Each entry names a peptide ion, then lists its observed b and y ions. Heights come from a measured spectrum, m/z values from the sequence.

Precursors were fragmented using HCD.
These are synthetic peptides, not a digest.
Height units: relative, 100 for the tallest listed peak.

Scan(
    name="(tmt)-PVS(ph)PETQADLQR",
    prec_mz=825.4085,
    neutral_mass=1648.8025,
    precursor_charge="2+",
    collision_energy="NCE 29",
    ms2=[(175.119, 21, "y1+"), (303.178, 3, "y2+"), (416.262, 71, "y3+"), (426.291, 28, "b2+"), (531.289, 5, "y4+"), (602.326, 8, "y5+"), (819.385, 6, "b5+"), (831.432, 16, "y7+"), (1057.527, 100, "y9+"), (1234.555, 9, "b9+"), (1475.698, 5, "b11+")]
)

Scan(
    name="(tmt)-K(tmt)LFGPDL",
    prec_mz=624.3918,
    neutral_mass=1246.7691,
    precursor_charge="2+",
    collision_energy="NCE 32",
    ms2=[(344.182, 8, "y3+"), (401.203, 5, "y4+"), (452.805, 19, "b4++"), (501.331, 3, "b5++"), (548.271, 2, "y5+"), (558.845, 100, "b6++"), (587.428, 6, "b1+"), (700.512, 3, "b2+"), (847.581, 3, "b3+"), (904.602, 3, "b4+")]
)

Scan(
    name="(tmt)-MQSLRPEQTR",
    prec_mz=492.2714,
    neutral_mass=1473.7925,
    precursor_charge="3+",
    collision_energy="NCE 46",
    ms2=[(175.119, 57, "y1+"), (276.167, 8, "y2+"), (315.664, 3, "y5++"), (361.211, 55, "b1+"), (393.714, 2, "y6++"), (404.225, 25, "y3+"), (423.247, 8, "b5++"), (450.257, 6, "y7++"), (489.269, 65, "b2+"), (493.773, 3, "y8++"), (533.268, 25, "y4+"), (536.295, 14, "b7++"), (557.802, 4, "y9++"), (576.301, 60, "b3+"), (600.324, 3, "b8++"), (630.321, 100, "y5+"), (689.385, 13, "b4+"), (786.422, 2, "y6+")]
)

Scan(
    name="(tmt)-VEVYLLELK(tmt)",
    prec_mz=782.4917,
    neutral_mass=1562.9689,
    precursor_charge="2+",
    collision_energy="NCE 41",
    ms2=[(329.239, 39, "b1+"), (376.276, 42, "y1+"), (458.281, 100, "b2+"), (489.360, 36, "y2+"), (557.350, 59, "b3+"), (618.402, 22, "y3+"), (720.413, 69, "b4+"), (731.486, 22, "y4+"), (833.497, 43, "b5+"), (844.570, 13, "y5+"), (946.581, 18, "b6+"), (1007.634, 12, "y6+"), (1075.624, 15, "b7+"), (1106.702, 4, "y7+"), (1188.708, 2, "b8+"), (1235.745, 5, "y8+")]
)

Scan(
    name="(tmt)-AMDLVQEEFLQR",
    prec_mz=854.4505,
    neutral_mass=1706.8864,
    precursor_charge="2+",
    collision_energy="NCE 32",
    ms2=[(175.119, 38, "y1+"), (301.207, 37, "b1+"), (303.178, 8, "y2+"), (416.262, 6, "y3+"), (432.248, 19, "b2+"), (547.275, 100, "b3+"), (563.330, 30, "y4+"), (660.359, 33, "b4+"), (692.373, 21, "y5+"), (759.427, 43, "b5+"), (821.415, 9, "y6+"), (887.486, 22, "b6+"), (949.474, 18, "y7+"), (1016.528, 19, "b7+"), (1048.542, 17, "y8+"), (1145.571, 28, "b8+"), (1161.626, 51, "y9+"), (1276.653, 16, "y10+"), (1292.639, 14, "b9+"), (1405.724, 9, "b10+"), (1407.694, 18, "y11+"), (1533.782, 8, "b11+")]
)

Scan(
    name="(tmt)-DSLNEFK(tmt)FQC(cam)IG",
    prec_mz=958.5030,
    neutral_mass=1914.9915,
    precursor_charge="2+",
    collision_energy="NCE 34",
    ms2=[(189.123, 5, "y2+"), (345.197, 88, "b1+"), (349.154, 9, "y3+"), (432.229, 49, "b2+"), (477.213, 3, "y4+"), (545.313, 31, "b3+"), (646.866, 83, "b7++"), (659.356, 34, "b4+"), (720.400, 51, "b8++"), (784.430, 100, "b9++"), (788.399, 50, "b5+"), (864.445, 94, "b10++"), (920.987, 28, "b11++"), (935.467, 29, "b6+"), (981.539, 25, "y6+"), (1128.607, 21, "y7+"), (1257.650, 12, "y8+"), (1292.725, 8, "b7+"), (1371.693, 14, "y9+"), (1439.793, 3, "b8+"), (1484.777, 5, "y10+"), (1567.852, 3, "b9+"), (1571.809, 15, "y11+")]
)